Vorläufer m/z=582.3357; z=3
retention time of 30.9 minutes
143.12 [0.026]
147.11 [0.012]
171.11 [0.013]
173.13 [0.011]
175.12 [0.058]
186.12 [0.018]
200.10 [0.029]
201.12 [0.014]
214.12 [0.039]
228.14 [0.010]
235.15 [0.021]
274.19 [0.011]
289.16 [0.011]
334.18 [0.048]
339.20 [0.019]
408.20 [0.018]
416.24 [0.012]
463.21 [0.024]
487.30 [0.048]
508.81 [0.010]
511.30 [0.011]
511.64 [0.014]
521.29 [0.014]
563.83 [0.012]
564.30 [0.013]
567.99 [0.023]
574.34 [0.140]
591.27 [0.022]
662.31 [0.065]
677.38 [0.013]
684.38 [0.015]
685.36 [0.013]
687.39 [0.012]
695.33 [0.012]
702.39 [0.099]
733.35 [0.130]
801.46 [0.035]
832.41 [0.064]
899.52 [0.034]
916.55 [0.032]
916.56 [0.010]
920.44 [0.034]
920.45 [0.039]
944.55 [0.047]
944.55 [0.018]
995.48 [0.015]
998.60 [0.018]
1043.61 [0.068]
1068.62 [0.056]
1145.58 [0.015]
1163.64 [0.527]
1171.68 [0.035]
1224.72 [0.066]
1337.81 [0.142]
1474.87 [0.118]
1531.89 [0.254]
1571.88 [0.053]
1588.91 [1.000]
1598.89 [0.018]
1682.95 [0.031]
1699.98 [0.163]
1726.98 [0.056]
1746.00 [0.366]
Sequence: [+57.0215]-VGGHLRPGIVQSGGVVR
Estimated probability: 80%
Interpreted peaks: internal GI-CO (143.12) | internal GI (171.11) | y1 (175.12) | a2 (186.12) | b2 (214.12) | internal VQ (228.14) | y2 (274.19) | b6^2 (339.20) | b4 (408.20) | b8^2 (416.24) | y5 (487.30) | y15^3 (511.30) | y15^3+i (511.64) | b5 (521.29) | y6 (574.34) | b6 (677.38) | y7-H2O (684.38) | y7-NH3 (685.36) | y7 (702.39) | y8 (801.46) | a9 (916.55) | b9 (944.55) | b10 (1043.61) | y11 (1068.62) | b11 (1171.68) | y12 (1224.72) | y13 (1337.81) | y14 (1474.87) | y15 (1531.89) | y16-NH3 (1571.88) | y16 (1588.91)

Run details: Sample species: Homo sapiens. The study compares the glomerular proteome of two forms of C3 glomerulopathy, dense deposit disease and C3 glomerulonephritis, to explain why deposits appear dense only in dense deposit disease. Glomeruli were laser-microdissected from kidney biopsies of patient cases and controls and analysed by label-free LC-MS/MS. Sample details: material: laser-microdissected glomeruli (FFPE kidney biopsy); clinical group: dense deposit disease. Proteolytic enzyme: trypsin.